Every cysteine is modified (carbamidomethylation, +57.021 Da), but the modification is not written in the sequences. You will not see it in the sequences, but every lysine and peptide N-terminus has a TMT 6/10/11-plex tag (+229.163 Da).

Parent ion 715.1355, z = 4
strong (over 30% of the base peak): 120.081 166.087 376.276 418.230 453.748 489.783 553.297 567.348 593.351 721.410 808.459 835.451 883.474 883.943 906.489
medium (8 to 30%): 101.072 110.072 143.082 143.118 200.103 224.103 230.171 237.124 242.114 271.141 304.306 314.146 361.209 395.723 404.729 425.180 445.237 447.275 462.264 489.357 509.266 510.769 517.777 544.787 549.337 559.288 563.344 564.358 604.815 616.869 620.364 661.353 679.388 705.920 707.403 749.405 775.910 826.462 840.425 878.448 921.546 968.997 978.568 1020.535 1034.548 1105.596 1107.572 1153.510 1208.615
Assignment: HSLPSGLGLSETQITSHGFDSTK, 0.99
Calculated monoisotopic mass: 2856.5023 Da
Error: +3.7 ppm
Matched intensity: 43%
Source protein: Arfaptin-1 (Arfip1, Q9JHU5)
Location: 35-57
Neutral mass: 2856.513 Da
Assigned peaks: y1 at 376.276 | y3 at 564.358 | y4 at 679.388 | y5 at 826.462 | y6 at 883.474 | y7 at 1020.535 | y7(2+) at 510.769 | y8 at 1107.572 | y9 at 1208.615 | y9(2+) at 604.815 | y10(2+) at 661.353 | y12(2+) at 775.910 | y13(2+) at 840.425 | y14(2+) at 883.943 | y16(2+) at 968.997 | b3 at 567.348 | b6 at 808.459 | b6(2+) at 404.729 | b7 at 921.546 | b8 at 978.568 | b8(2+) at 489.783 | b3-H2O at 549.337 | b6-H2O(2+) at 395.723 | internal PSG-H2O at 224.103 | internal PSG at 242.114 | immonium Q at 101.072 | immonium H at 110.072 | immonium F at 120.081 | whole tag at 230.171

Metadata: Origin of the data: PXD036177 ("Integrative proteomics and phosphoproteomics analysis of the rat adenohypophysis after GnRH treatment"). The specimen is from Rattus norvegicus. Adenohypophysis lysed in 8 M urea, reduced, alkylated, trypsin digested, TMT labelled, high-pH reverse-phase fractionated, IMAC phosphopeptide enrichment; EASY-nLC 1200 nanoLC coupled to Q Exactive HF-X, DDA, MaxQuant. The sample: material: adenohypophysis; multiplexed conditions: negative control and GnRH (gonadorelin) treated. Digestion was done with trypsin. Peptide fragmentation: HCD.